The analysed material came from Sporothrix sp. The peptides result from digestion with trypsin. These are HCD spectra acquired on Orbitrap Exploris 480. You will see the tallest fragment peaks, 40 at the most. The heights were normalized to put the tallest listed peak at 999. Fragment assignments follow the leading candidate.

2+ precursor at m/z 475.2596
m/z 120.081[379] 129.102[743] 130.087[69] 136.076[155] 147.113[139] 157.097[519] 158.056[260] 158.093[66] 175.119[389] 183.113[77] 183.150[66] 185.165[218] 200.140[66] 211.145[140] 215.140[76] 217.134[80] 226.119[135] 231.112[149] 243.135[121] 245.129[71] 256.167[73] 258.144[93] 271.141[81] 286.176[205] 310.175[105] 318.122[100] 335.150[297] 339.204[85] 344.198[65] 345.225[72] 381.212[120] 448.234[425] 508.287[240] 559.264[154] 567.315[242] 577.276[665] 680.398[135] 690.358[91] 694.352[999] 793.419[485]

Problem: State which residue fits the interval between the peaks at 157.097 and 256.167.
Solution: Observed difference: 99.070. Matching residue: valine (V). Residue mass: 99.068.

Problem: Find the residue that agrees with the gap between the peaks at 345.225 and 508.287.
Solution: The distance between the peaks is 163.062, which fits the residue mass of tyrosine (Y), 163.063.

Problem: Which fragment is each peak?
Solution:
y1 +R: 175.119
y3 +GL: 345.225
y4 +Y: 508.287
y6 +GE: 694.352
y7 +V: 793.419
b1 +[Carbamyl]-L: 157.097
b2 +V: 256.167
y1-17: 158.093
a1: 129.102
immonium Y: 136.076

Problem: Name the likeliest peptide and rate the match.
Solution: [Carbamyl]-LVGEYGLR (fairly confident)

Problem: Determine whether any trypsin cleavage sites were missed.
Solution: Zero missed sites.

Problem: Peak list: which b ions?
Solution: b1 and b2.

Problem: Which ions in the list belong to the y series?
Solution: y1, y3, y4, y6 and y7.

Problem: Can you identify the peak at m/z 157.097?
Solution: The signal at m/z 157.097 corresponds to b1, namely the first residue (L), charge 1+.